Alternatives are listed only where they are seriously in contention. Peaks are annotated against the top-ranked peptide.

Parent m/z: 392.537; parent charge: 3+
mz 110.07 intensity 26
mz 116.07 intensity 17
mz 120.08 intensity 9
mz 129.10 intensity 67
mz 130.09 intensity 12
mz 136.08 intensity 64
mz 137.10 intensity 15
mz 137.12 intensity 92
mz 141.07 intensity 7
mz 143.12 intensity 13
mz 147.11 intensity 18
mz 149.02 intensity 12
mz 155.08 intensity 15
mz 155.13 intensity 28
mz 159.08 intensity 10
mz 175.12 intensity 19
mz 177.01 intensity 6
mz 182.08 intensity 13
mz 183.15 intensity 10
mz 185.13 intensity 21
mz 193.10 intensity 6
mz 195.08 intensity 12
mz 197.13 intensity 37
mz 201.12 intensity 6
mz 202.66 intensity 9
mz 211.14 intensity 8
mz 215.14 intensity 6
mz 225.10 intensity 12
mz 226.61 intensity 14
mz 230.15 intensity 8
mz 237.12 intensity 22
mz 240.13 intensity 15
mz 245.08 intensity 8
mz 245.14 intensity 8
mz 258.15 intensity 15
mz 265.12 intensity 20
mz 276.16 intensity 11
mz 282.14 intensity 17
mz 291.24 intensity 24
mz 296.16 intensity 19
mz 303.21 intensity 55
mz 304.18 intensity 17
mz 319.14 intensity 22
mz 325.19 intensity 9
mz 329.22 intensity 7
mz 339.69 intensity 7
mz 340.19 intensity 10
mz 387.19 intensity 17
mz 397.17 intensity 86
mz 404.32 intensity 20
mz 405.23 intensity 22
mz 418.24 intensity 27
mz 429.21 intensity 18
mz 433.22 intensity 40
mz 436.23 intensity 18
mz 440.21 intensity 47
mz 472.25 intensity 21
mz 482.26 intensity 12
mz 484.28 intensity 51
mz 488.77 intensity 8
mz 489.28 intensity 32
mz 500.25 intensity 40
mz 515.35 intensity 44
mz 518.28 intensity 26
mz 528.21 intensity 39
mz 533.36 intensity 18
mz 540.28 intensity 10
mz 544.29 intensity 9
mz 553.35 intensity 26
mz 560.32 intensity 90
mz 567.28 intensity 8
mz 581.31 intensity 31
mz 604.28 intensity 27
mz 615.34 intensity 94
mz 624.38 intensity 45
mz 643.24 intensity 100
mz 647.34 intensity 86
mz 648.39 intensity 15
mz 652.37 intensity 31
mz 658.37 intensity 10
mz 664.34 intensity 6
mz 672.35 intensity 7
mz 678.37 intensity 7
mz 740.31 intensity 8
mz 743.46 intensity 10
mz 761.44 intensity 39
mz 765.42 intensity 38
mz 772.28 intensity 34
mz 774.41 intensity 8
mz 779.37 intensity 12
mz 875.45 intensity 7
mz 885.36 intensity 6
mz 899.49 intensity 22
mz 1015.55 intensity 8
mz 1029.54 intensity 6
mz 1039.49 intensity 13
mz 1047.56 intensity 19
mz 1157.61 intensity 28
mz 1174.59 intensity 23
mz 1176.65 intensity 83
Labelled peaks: 155.13 -> y1 +K[Label:13C(6)15N(2)], 291.24 -> y2 +K[Label:13C(6)15N(2)], 404.32 -> y3 +L, 202.66 -> y3²⁺, 533.36 -> y4 +E, 648.39 -> y5 +D, 282.14 -> b2 +DR[Label:13C(6)15N(4)], 397.17 -> b3 +D, 528.21 -> b4 +M, 643.24 -> b5 +D, 772.28 -> b6 +E, 885.36 -> b7 +L, 137.12 -> y1-H2O, 515.35 -> y4-H2O, 265.12 -> b2-NH3
Proposed sequence: DR[Label:13C(6)15N(4)]DMDELK[Label:13C(6)15N(2)]K[Label:13C(6)15N(2)]
P(correct): 0.99
Calculated monoisotopic mass: 1174.5862 Da; Cleavages seen: 7 of 8; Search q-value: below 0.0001; Protein match: Sodium/potassium-transporting ATPase subunit alpha-1 (ATP1A1, P05023); Residues: 29-37; Protein's organism: Homo sapiens; Order not fixed by the main ion series: D1-R2

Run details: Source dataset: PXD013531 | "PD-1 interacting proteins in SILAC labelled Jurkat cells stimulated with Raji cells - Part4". Sample: Homo sapiens. Sample details: strain: Jurkat T cells with heavy-labelled Raji B cells; material: PD-1-OST affinity-purified complexes from cell lysate; extract: Strep-Tactin affinity purification. The protease used was trypsin. Analysis was carried out on Orbitrap Fusion Lumos. Fragment peaks have been charge-reduced to 1+ wherever their charge could be determined.